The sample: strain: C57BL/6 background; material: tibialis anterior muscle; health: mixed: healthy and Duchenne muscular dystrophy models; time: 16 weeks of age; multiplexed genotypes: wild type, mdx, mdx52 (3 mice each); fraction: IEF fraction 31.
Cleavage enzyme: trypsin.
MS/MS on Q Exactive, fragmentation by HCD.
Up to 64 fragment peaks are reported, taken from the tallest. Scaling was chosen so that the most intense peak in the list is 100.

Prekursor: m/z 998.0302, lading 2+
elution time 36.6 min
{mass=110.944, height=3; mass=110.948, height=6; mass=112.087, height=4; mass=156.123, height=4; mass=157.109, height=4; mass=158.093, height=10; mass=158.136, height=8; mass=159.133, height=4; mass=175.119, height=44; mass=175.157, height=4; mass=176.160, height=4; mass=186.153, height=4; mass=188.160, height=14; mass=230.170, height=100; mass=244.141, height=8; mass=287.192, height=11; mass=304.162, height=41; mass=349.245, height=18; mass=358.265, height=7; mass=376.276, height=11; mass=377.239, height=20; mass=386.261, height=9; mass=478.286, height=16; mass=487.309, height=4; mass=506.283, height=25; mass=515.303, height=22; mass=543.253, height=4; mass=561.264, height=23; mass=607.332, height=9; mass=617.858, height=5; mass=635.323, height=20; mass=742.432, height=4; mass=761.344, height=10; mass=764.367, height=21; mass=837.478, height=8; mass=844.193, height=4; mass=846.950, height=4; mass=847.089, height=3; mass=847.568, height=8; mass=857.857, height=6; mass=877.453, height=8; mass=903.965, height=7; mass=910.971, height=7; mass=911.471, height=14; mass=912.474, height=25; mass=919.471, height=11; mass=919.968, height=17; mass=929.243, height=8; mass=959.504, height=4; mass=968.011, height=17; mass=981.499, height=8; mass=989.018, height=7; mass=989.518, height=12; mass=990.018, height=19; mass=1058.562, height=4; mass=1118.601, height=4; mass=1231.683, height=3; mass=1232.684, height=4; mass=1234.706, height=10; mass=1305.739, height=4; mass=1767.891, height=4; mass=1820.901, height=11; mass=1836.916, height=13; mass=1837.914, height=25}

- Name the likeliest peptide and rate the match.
  #1 (tmt)-FEEEIK(tmt)AEQEER, 99%

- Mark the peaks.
  imm R-NH3 = 112.087, y1-H2O = 157.109, y1-NH3 = 158.093, y1 = 175.119, intact tag = 230.170, y2 = 304.162, a1 = 349.245, b1 = 377.239, a2 = 478.286, b2 = 506.283, y4-H2O = 543.253, y4 = 561.264, a3 = 607.332, b6^2 = 617.858, b3 = 635.323, y6 = 761.344, b4 = 764.367, b5 = 877.453, b11^2 = 910.971, b11^2 isotope = 911.471, precursor-H2O^2 = 989.018, precursor-NH3^2 = 989.518, precursor-NH3^2 isotope = 990.018, y7 = 1118.601, y8 = 1231.683, y8 isotope = 1232.684, b6 = 1234.706, b7 = 1305.739